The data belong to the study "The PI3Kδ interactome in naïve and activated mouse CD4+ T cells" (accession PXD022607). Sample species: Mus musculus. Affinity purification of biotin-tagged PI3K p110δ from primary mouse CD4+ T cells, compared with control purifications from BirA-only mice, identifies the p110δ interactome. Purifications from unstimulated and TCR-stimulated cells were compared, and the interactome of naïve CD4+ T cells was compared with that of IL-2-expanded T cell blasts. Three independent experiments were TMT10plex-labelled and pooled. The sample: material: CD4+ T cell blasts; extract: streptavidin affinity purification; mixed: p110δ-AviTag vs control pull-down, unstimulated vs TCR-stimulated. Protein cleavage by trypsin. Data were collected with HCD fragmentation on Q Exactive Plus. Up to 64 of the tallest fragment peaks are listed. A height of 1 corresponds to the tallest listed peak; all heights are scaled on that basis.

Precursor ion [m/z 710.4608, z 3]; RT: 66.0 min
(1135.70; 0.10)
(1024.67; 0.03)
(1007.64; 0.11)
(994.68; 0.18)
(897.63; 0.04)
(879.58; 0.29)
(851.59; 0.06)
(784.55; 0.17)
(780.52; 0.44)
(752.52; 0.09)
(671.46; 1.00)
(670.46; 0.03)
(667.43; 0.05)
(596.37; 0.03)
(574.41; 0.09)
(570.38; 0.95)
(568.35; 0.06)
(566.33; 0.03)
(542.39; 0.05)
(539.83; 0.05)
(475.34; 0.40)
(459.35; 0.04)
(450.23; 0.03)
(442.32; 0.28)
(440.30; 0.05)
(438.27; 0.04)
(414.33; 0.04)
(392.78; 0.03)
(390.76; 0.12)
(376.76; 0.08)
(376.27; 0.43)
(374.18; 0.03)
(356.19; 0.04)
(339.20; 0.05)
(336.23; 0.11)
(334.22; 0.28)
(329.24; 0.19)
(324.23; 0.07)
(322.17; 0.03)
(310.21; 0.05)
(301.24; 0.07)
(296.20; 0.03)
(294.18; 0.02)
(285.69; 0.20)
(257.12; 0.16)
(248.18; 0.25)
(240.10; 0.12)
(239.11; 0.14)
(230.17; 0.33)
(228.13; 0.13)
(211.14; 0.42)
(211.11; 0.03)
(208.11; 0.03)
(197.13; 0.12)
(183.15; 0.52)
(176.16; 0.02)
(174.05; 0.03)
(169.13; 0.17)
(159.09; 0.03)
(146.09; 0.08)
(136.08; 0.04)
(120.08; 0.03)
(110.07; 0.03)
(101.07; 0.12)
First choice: (tmt)-VIQPLVQQPILPVVK(tmt) [high]
Modified residues: a TMT 6/10/11-plex tag on the N-terminus and a TMT 6/10/11-plex tag on K15; Molecular formula: C96[13C]8H179N21[15N]2O23; Theoretical neutral mass: 2128.3753 Da; Matched intensity: 80%; Cleavages seen: 14 of 14; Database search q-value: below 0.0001; Taxon: Mus musculus; Neutral mass: 2128.361 Da
What each peak is:
(1135.70; 0.10) [b8]
(1024.67; 0.03) [unknown]
(1007.64; 0.11) [b7]
(994.68; 0.18) [y7]
(897.63; 0.04) [y6]
(879.58; 0.29) [b6]
(851.59; 0.06) [a6]
(784.55; 0.17) [y5]
(780.52; 0.44) [b5]
(752.52; 0.09) [a5]
(671.46; 1.00) [y4]
(670.46; 0.03) [unknown]
(667.43; 0.05) [b4]
(596.37; 0.03) [unknown]
(574.41; 0.09) [y3]
(570.38; 0.95) [b3]
(568.35; 0.06) [unknown]
(566.33; 0.03) [int(PLVQQ)]
(542.39; 0.05) [a3]
(539.83; 0.05) [unknown]
(475.34; 0.40) [y2]
(459.35; 0.04) [unknown]
(450.23; 0.03) [unknown]
(442.32; 0.28) [b2]
(440.30; 0.05) [unknown]
(438.27; 0.04) [int(QPLV)]
(414.33; 0.04) [a2]
(392.78; 0.03) [y5++]
(390.76; 0.12) [unknown]
(376.76; 0.08) [unknown]
(376.27; 0.43) [y1]
(374.18; 0.03) [unknown]
(356.19; 0.04) [int(VQQ)]
(339.20; 0.05) [int(IQP)]
(336.23; 0.11) [y4++]
(334.22; 0.28) [unknown]
(329.24; 0.19) [b1]
(324.23; 0.07) [int(PIL)]
(322.17; 0.03) [unknown]
(310.21; 0.05) [int(PLV)]
(301.24; 0.07) [a1]
(296.20; 0.03) [int(PVV)]
(294.18; 0.02) [unknown]
(285.69; 0.20) [unknown]
(257.12; 0.16) [int(QQ)]
(248.18; 0.25) [unknown]
(240.10; 0.12) [unknown]
(239.11; 0.14) [unknown]
(230.17; 0.33) [intact tag]
(228.13; 0.13) [int(VQ)]
(211.14; 0.42) [int(PL)]
(211.11; 0.03) [unknown]
(208.11; 0.03) [unknown]
(197.13; 0.12) [int(PV)]
(183.15; 0.52) [int(PL-CO)]
(176.16; 0.02) [unknown]
(174.05; 0.03) [unknown]
(169.13; 0.17) [int(PV-CO)]
(159.09; 0.03) [unknown]
(146.09; 0.08) [unknown]
(136.08; 0.04) [unknown]
(120.08; 0.03) [unknown]
(110.07; 0.03) [unknown]
(101.07; 0.12) [Imm-Q]